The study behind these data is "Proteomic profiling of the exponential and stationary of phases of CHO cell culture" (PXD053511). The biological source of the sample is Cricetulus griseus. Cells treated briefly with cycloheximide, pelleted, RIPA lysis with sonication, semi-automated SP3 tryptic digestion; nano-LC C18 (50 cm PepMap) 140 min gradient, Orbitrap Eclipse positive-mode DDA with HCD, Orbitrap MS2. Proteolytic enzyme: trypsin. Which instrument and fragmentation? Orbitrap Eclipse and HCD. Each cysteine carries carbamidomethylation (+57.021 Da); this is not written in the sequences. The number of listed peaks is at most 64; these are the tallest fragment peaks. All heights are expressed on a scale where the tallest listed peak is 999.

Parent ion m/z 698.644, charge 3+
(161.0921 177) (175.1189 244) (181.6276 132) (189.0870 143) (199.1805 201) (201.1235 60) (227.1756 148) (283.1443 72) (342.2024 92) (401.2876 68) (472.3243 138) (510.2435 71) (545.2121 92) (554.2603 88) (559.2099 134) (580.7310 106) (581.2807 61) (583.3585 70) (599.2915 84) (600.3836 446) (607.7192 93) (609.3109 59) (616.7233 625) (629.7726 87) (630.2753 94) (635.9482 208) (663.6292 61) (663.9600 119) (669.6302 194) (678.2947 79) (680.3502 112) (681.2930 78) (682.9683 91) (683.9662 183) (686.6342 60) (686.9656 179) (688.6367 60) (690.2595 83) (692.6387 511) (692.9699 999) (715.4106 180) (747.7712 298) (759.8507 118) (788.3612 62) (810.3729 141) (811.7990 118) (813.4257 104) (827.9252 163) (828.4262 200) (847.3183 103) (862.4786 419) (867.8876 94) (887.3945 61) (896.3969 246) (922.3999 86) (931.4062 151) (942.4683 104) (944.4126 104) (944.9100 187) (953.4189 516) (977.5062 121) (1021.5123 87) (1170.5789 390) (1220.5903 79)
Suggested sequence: STNGDTFLGGEDFDQALLR + a calcium ion in place of two protons (+37.947 Da) (site open) - 0.90
Observed mass: 2092.910 Da
Assigned peaks: 161.0921 a2, 175.1189 y1, 189.0870 b2, 199.1805 internal LL-CO, 227.1756 internal LL, 401.2876 y3, 472.3243 y4, 583.3585 y5-NH3, 600.3836 y5, 629.7726 y11^2+, 630.2753 y11^2+ isotope, 635.9482 y17^3+, 669.6302 y18^3+, 692.6387 precursor-H2O^3+, 692.9699 precursor-NH3^3+, 715.4106 y6, 759.8507 y13^2+, 810.3729 y14^2+, 862.4786 y7, 867.8876 y15^2+, 887.3945 y16-H2O^2+, 896.3969 y16^2+, 944.4126 y17-H2O^2+, 944.9100 y17-NH3^2+, 953.4189 y17^2+, 977.5062 y8